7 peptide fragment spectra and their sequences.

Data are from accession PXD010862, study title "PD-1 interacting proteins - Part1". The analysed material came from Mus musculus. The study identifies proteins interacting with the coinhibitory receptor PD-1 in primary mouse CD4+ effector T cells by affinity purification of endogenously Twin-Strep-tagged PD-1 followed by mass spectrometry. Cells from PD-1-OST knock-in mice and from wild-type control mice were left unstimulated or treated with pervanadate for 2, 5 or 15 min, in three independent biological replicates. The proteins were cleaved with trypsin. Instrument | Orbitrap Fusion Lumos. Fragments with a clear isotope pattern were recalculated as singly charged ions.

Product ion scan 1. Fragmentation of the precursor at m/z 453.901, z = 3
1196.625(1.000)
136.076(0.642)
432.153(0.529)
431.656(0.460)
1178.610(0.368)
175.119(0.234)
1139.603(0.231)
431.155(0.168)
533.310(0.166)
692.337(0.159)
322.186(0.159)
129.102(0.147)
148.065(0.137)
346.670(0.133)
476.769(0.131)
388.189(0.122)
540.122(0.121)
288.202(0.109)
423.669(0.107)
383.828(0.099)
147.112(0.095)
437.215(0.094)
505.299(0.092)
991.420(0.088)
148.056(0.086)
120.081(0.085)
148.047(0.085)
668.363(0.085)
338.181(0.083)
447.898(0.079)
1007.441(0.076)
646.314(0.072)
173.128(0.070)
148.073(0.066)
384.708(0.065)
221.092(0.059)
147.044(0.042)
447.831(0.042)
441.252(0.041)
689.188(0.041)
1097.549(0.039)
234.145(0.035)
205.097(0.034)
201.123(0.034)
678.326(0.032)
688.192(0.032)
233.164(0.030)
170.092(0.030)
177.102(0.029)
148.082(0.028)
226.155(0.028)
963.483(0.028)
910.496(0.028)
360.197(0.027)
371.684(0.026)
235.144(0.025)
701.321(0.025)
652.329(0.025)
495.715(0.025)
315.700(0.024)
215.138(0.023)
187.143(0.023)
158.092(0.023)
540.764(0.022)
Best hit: YGTQNKYTGLSK 99%
What each peak is: {"129.10": "y(1)-H2O", "136.08": "Imm-Y", "147.11": "y(1)", "173.13": "internal LS-CO", "201.12": "internal LS", "221.09": "b(2)", "234.15": "y(2)", "346.67": "b(6)++", "447.90": "parent-H2O+++", "505.30": "y(5)", "668.36": "y(6)", "692.34": "b(6)", "910.50": "y(8)", "1139.60": "y(10)", "1178.61": "y(11)-H2O", "1196.63": "y(11)"}

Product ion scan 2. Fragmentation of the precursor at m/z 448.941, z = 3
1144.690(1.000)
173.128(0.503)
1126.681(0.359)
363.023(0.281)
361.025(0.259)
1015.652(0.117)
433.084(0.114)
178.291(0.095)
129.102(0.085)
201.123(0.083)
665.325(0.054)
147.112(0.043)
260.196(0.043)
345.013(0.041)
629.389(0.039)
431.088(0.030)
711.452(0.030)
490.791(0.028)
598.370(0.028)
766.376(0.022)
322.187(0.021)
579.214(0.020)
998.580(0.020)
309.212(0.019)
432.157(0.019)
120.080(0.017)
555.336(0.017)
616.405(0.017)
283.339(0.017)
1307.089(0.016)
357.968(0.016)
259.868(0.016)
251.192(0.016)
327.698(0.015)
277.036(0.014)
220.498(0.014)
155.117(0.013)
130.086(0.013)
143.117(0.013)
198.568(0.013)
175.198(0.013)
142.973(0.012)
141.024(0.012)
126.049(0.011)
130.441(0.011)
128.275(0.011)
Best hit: SLESALKDLKIK 99%
What each peak is: {"129.10": "y(1)-H2O", "130.09": "y(1)-NH3", "147.11": "y(1)", "173.13": "a(2)", "201.12": "b(2)", "251.19": "y(4)++", "260.20": "y(2)", "616.41": "y(5)", "629.39": "y(11)++", "1015.65": "y(9)", "1126.68": "y(10)-H2O", "1144.69": "y(10)"}

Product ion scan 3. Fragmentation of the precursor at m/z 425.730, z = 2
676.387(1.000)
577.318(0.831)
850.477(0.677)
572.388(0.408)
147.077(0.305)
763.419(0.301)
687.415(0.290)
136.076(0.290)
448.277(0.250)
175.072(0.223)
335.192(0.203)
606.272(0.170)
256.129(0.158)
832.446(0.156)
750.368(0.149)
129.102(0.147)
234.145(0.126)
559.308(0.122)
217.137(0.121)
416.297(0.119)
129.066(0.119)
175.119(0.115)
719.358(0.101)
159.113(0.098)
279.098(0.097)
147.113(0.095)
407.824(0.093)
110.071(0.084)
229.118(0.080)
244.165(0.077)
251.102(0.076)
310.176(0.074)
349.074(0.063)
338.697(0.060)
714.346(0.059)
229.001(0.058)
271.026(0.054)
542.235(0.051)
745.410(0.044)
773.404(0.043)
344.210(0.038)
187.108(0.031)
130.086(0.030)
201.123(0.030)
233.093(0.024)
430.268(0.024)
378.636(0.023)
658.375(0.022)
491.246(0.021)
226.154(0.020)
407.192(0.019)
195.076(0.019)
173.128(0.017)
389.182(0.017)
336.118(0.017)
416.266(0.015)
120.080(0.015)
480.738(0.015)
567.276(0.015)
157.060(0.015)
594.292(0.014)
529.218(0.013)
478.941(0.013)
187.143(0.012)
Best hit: SSVELTSK 99%
What each peak is: {"129.10": "y(1)-H2O", "130.09": "y(1)-NH3", "147.08": "a(2)", "147.11": "y(1)", "157.06": "b(2)-H2O", "159.11": "internal SV-CO", "175.07": "b(2)", "187.11": "internal SV", "201.12": "internal VE-CO", "229.12": "internal VE", "234.15": "y(2)", "256.13": "b(3)-H2O", "335.19": "y(3)", "338.70": "y(6)++", "430.27": "y(4)-H2O", "448.28": "y(4)", "559.31": "y(5)-H2O", "577.32": "y(5)", "658.38": "y(6)-H2O", "676.39": "y(6)", "745.41": "y(7)-H2O", "763.42": "y(7)"}

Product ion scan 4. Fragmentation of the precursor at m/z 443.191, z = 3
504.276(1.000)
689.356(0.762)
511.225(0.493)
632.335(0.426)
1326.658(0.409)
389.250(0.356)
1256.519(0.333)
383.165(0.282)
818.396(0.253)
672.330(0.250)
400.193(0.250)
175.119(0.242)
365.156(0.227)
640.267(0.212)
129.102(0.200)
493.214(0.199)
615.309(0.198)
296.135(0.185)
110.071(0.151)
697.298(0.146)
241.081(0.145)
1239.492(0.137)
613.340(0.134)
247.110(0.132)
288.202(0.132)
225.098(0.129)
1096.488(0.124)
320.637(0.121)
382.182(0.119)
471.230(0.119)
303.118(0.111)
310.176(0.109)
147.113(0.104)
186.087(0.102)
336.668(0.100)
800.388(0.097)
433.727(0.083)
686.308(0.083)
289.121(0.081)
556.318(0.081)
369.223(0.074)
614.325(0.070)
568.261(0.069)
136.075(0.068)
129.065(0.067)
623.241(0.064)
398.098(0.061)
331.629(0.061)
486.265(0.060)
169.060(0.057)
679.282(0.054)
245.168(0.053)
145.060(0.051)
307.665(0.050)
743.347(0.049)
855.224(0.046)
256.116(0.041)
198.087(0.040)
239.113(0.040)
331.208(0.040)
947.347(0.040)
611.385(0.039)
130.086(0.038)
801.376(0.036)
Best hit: AC(cam)RDQEEEYK 90%
What each peak is: {"129.10": "y(1)-H2O", "130.09": "y(1)-NH3", "136.08": "Imm-Y", "147.11": "y(1)", "310.18": "y(2)", "568.26": "y(4)", "697.30": "y(5)", "1096.49": "y(8)", "1239.49": "y(9)-NH3", "1256.52": "y(9)"}

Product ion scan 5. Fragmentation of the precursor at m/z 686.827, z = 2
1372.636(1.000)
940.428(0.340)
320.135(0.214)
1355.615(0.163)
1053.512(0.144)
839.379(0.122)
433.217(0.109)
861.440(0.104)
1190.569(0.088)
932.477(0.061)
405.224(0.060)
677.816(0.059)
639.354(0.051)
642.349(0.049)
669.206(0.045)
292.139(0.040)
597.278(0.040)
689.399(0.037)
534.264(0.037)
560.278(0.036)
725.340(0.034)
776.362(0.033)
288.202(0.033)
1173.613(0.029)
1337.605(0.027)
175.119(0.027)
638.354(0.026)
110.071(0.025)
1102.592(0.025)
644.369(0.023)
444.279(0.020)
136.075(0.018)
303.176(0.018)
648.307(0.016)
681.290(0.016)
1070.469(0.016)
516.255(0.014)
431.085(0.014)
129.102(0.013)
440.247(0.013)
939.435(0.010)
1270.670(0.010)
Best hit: (pyro)-QAHLTNQYMQR 99%
What each peak is: {"110.07": "Imm-H", "136.08": "Imm-Y", "175.12": "y(1)", "292.14": "a(3)", "303.18": "y(2)", "320.14": "b(3)", "405.22": "a(4)", "433.22": "b(4)", "516.26": "b(5)-H2O", "534.26": "b(5)", "597.28": "y(4)", "648.31": "b(6)", "677.82": "parent-H2O++", "725.34": "y(5)", "776.36": "b(7)", "839.38": "y(6)", "939.44": "b(8)", "940.43": "y(7)", "1053.51": "y(8)", "1070.47": "b(9)", "1190.57": "y(9)", "1372.64": "parent"}

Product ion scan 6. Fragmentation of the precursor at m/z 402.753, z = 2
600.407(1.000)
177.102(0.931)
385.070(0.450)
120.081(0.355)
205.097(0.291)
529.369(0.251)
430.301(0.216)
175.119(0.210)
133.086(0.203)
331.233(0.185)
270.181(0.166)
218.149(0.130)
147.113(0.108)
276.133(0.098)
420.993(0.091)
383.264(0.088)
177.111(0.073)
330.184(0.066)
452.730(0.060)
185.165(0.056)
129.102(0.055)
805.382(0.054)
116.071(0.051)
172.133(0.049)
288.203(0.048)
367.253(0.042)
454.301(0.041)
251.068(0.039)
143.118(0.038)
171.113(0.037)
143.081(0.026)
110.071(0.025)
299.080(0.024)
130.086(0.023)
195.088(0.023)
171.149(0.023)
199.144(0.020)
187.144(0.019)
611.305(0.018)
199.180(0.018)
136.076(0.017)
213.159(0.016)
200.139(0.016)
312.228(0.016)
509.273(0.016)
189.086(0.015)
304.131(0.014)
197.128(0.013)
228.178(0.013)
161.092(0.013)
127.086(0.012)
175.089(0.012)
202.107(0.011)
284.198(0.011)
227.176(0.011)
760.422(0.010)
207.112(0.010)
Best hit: GFAVVLAK 99%
What each peak is: {"120.08": "Imm-F", "129.10": "y(1)-H2O", "130.09": "y(1)-NH3", "143.12": "internal AV-CO", "147.11": "y(1)", "171.11": "internal AV", "171.15": "internal VV-CO", "177.10": "a(2)", "185.17": "internal VL-CO", "199.14": "internal VV", "200.14": "y(2)-H2O", "205.10": "b(2)", "213.16": "internal VL", "218.15": "y(2)", "270.18": "internal AVV", "276.13": "b(3)", "284.20": "internal VLA", "312.23": "internal VVL", "331.23": "y(3)", "383.26": "internal AVVL", "430.30": "y(4)", "529.37": "y(5)", "600.41": "y(6)"}

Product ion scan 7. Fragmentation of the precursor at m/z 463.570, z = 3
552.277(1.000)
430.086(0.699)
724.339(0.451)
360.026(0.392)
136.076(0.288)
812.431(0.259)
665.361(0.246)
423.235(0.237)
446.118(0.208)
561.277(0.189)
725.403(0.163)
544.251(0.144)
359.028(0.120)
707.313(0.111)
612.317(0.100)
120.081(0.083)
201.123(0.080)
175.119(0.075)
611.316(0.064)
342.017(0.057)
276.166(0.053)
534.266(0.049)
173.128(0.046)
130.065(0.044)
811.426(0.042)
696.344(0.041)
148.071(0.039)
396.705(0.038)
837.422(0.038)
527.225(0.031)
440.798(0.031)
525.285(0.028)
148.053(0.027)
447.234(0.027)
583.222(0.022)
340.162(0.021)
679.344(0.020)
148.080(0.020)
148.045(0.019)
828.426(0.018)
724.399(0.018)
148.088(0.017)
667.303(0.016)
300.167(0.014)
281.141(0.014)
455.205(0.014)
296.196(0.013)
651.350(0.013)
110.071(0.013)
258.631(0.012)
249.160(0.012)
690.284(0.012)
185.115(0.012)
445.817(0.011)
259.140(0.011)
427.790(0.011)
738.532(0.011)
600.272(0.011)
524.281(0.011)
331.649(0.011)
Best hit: KGNFNYIEFTR 99%
What each peak is: {"120.08": "Imm-F", "136.08": "Imm-Y", "175.12": "y(1)", "259.14": "y(2)-NH3", "276.17": "y(2)", "281.14": "b(5)++", "300.17": "b(3)", "423.24": "y(3)", "447.23": "b(4)", "534.27": "y(4)-H2O", "544.25": "b(5)-NH3", "552.28": "y(4)", "561.28": "b(5)", "665.36": "y(5)", "696.34": "a(6)", "707.31": "b(6)-NH3", "724.34": "b(6)", "828.43": "y(6)", "837.42": "b(7)"}